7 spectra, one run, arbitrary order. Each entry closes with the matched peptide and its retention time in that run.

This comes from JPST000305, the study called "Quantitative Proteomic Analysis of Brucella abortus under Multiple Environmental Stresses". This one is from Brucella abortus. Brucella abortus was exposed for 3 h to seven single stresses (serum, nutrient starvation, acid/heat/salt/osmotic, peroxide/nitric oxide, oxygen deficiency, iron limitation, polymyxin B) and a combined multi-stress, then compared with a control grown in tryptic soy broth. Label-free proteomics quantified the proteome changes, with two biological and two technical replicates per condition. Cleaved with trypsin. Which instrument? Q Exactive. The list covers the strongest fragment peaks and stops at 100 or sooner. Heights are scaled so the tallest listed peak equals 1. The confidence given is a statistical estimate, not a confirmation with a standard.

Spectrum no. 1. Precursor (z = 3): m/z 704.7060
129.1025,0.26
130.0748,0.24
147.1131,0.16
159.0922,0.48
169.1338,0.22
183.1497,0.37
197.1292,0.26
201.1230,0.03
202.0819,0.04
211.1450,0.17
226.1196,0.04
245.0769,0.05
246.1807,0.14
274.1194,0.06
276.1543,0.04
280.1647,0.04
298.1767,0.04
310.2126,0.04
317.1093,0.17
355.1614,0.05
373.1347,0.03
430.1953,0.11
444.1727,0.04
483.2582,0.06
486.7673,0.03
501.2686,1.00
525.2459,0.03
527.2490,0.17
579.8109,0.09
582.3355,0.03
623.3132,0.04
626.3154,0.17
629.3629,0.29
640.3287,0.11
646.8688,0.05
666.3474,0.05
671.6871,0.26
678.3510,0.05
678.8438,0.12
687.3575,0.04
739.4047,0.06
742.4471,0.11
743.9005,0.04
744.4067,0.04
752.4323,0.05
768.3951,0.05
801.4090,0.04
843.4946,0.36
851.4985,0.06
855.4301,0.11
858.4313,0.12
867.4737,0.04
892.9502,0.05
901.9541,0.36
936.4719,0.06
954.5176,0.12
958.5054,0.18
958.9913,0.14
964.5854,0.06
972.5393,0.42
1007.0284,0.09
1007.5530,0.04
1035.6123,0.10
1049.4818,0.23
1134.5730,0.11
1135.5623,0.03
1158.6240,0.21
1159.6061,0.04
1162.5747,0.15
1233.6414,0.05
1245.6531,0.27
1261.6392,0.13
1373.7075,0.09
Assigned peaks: y4 501.2686, imm. W 159.0922, y8 972.5393, internal PL-CO 183.1497, y7 843.4946, y15 2+ 901.9541, y5 629.3629, y10 1245.6531, y17 3+ 671.6871, y1-H2O 129.1025, b2 197.1292, a2 169.1338, y9 1158.6240, y16 2+ 958.5054, internal PL 211.1450, internal PLSND 527.2490, internal SND 317.1093, b6 626.3154, y1 147.1131, y8-H2O 954.5176, y11-NH3 2+ 678.8438, y14 2+ 858.4313, y6 742.4471, internal PLSNDI 640.3287, internal LSND 430.1953, y11 1373.7075, y9 2+ 579.8109, y17 2+ 1007.0284, y4-H2O 483.2582, b9-H2O 936.4719, internal SW 274.1194, b7 739.4047, y15-H2O 2+ 892.9502, internal PQE 355.1614, y11-H2O 2+ 678.3510, internal PQ 226.1196, y11 2+ 687.3575, internal PLS 298.1767, y12 2+ isotope 744.4067, y12 2+ 743.9005, y13 2+ 801.4090, y2 276.1543, internal SN 202.0819, b3 310.2126, internal PLS-H2O 280.1647, internal LS 201.1230, y8 2+ 486.7673
Best hit: VPLSNDIQSWETLKPQEK
Estimated confidence: 99%
Retention time: 55.3 min

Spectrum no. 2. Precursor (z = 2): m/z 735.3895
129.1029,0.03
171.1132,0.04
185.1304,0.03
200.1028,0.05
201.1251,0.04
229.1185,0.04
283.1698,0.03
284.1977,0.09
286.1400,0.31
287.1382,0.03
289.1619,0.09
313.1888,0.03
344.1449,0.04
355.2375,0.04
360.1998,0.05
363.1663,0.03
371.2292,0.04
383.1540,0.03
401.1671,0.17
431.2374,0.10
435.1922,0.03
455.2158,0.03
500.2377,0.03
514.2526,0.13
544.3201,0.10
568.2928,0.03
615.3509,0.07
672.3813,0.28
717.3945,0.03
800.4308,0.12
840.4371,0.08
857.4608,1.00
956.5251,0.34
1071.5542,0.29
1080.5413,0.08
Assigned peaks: y10 857.4608, y11 956.5251, b3 286.1400, y12 1071.5542, y8 672.3813, internal GDLD 401.1671, b5 514.2526, y9 800.4308, y5 431.2374, y6 544.3201, y3 289.1619, y10-NH3 840.4371, y4 360.1998, internal AAG 200.1028, b2 171.1132, internal DLD 344.1449, internal DL 229.1185, internal DL-CO 201.1251, internal AI 185.1304, internal GAIA 313.1888
Best hit: LGDLDVGQGAIAAGGR
Estimated confidence: 99%
Retention time: 45.8 min

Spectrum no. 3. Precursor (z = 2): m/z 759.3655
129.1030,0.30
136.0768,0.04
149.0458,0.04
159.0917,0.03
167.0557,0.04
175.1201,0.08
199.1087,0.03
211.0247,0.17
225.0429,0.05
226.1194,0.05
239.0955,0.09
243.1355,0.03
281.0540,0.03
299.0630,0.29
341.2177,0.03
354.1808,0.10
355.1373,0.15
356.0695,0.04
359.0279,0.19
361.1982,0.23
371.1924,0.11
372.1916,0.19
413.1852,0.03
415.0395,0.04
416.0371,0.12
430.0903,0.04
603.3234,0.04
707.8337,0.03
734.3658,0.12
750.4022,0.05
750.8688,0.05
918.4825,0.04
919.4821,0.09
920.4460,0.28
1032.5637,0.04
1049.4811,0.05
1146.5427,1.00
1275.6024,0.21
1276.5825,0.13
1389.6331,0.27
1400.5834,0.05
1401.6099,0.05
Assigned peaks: y8 1146.5427, y6 920.4460, y10 1389.6331, y2 361.1982, y9 1275.6024, b3 372.1916, y5 734.3658, b3-H2O 354.1808, y1 175.1201, y7 1049.4811, b2-NH3 226.1194, y4 603.3234, imm. W 159.0917, internal LE 243.1355, internal PEW 413.1852
Best hit: KNEPEWMLEWR
Estimated confidence: 99%
Retention time: 57.4 min

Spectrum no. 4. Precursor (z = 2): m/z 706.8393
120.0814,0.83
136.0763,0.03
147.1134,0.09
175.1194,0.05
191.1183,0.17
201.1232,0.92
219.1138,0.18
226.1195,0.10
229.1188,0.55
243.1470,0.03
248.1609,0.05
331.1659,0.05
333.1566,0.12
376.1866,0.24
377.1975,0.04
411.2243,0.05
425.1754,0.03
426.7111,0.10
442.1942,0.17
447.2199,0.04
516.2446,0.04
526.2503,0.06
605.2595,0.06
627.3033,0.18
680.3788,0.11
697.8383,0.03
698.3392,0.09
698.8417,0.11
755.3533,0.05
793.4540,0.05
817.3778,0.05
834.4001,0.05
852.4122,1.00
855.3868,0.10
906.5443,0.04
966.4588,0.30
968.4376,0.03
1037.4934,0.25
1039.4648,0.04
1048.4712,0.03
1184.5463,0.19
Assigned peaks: y7 852.4122, a2 201.1232, imm. F 120.0814, b2 229.1188, y8 966.4588, y9 1037.4934, b3 376.1866, y10 1184.5463, internal FA 219.1138, y5 627.3033, internal FA-CO 191.1183, internal PQTD 442.1942, internal FAN 333.1566, internal PQ 226.1195, y7 2+ 426.7111, y1 147.1134, internal PQTDY 605.2595, y4 526.2503, y3 411.2243, y7-H2O 834.4001, y2 248.1609, y6 755.3533, b4 447.2199, precursor-H2O 2+ 697.8383, imm. Y 136.0763
Best hit: DIFANPQTDYTK
Estimated confidence: 99%
Retention time: 44.3 min

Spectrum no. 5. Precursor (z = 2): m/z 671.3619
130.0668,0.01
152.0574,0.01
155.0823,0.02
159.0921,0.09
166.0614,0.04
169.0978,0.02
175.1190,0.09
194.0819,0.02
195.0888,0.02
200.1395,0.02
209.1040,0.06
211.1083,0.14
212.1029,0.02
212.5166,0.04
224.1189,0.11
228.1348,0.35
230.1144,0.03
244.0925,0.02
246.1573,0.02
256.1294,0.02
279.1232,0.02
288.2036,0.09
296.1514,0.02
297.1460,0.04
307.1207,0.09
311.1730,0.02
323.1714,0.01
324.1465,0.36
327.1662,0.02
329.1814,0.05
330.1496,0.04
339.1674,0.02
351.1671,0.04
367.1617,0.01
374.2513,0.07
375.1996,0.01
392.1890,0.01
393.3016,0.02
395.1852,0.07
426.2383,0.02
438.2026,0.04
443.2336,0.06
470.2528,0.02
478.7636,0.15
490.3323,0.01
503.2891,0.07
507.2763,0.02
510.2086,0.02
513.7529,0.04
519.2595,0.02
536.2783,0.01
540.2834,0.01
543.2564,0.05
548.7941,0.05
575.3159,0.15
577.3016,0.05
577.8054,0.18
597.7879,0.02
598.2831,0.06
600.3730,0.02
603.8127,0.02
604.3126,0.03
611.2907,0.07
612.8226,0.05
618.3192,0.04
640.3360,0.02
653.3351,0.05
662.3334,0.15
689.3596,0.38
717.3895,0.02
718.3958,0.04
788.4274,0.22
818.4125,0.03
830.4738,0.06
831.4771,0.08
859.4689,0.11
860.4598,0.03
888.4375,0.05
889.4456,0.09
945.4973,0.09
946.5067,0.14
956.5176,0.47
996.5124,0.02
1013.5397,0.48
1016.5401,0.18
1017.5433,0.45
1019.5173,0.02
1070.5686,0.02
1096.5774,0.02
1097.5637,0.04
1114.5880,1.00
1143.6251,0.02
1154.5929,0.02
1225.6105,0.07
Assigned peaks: y11 1114.5880, y10 1013.5397, y9 956.5176, y6 689.3596, b2 228.1348, y7 788.4274, y9 2+ 478.7636, y5 575.3159, b2-NH3 211.1083, y8 859.4689, y2 288.2036, y1 175.1190, y12-NH3 1225.6105, y11-H2O 2+ 548.7941, y12-H2O 2+ 612.8226, b3 329.1814, y11-NH3 1097.5637, internal QT 230.1144, b3-H2O 311.1730, y10-NH3 996.5124, a2 200.1395, y9-NH3 2+ 470.2528, internal TGPA 327.1662, internal PA 169.0978, y11-H2O 1096.5774, internal QT-H2O 212.1029, internal TGP 256.1294, y10 2+ 507.2763, internal GP 155.0823, b6-H2O 536.2783
Best hit: VQTGPAVNGTELR
Estimated confidence: 99%
Retention time: 31.3 min

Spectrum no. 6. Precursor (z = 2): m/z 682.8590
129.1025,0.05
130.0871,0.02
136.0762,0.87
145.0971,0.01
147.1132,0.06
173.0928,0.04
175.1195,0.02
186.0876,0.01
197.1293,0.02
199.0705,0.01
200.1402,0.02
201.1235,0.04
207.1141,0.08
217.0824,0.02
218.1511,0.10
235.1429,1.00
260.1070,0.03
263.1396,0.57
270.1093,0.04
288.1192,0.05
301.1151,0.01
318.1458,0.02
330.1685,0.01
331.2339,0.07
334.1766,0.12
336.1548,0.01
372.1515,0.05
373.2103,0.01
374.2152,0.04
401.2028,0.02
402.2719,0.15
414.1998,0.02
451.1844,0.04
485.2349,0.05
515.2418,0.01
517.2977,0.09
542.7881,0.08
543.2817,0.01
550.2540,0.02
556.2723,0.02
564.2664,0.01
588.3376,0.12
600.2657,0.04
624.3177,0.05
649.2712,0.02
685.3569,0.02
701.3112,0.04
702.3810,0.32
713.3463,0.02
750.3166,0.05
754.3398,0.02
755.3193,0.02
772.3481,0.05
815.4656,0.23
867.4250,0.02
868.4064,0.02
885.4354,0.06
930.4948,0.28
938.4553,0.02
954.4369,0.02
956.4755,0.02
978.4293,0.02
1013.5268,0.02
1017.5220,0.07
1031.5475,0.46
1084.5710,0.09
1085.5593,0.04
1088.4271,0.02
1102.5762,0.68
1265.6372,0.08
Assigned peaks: a2 235.1429, imm. Y 136.0762, y11 1102.5762, b2 263.1396, y10 1031.5475, y7 702.3810, y9 930.4948, y8 815.4656, y4 402.2719, y6 588.3376, b3 334.1766, y2 218.1511, y11-H2O 1084.5710, y5 517.2977, y12 1265.6372, y11-H2O 2+ 542.7881, y3 331.2339, y1 147.1132, y12-H2O 2+ 624.3177, internal NADA 372.1515, y1-H2O 129.1025, internal ATD 288.1192, y11-NH3 1085.5593, internal YATD 451.1844, internal ATD-H2O 270.1093, internal AT 173.0928, y2-NH3 201.1235, y7-NH3 685.3569, internal DINA 414.1998, y1-NH3 130.0871, internal TD 217.0824, internal ATDI 401.2028, y2-H2O 200.1402, b5 550.2540, y10-H2O 1013.5268, internal YAT-H2O 318.1458, y11-NH3 2+ 543.2817, internal NA 186.0876, internal NAD 301.1151, internal YAT 336.1548, internal TDI 330.1685, internal AT-CO 145.0971, internal TD-H2O 199.0705
Best hit: VYATDINADALAK
Estimated confidence: 99%
Retention time: 43.8 min

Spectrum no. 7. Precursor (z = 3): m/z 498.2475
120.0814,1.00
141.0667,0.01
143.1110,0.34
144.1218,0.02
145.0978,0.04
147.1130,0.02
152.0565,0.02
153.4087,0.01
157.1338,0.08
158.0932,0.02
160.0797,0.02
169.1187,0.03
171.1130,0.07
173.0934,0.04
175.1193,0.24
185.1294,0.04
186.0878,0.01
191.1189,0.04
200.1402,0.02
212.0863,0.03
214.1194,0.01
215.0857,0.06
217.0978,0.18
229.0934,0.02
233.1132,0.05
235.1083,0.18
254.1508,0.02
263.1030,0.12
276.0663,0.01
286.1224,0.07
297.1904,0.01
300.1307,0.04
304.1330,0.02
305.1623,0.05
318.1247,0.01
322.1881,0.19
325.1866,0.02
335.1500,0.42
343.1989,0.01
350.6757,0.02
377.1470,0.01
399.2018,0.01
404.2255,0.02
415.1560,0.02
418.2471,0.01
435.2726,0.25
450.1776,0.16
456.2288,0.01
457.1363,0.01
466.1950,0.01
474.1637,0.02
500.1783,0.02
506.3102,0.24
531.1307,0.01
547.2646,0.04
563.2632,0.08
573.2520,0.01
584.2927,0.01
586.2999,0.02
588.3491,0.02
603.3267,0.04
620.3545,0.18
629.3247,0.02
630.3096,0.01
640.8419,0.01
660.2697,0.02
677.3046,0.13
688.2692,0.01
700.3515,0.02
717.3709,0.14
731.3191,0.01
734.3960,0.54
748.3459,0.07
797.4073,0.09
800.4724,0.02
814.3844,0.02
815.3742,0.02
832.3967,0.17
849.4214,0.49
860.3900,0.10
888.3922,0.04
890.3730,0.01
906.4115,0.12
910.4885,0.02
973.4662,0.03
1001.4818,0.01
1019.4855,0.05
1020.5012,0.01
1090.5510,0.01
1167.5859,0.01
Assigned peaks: y2 335.1500, y1 175.1193, y3 450.1776, y5 677.3046, y8 906.4115, y4 563.2632, internal MTA-H2O 286.1224, y6 748.3459, b2 171.1130, internal MTA 304.1330, y1-NH3 158.0932, y9-H2O 1001.4818, y2-NH3 318.1247, y6-NH3 731.3191, b5-H2O 456.2288, internal TALG 343.1989
Best hit: GLMTALGTANIDC[+57.0215]R
Estimated confidence: 99%
Looks chimeric with: AAAIEQLHIWGER [z=3] - b3 214.1194, y4 547.2646, y6 797.4073, y7 910.4885, y9 1167.5859
Retention time: 53.0 min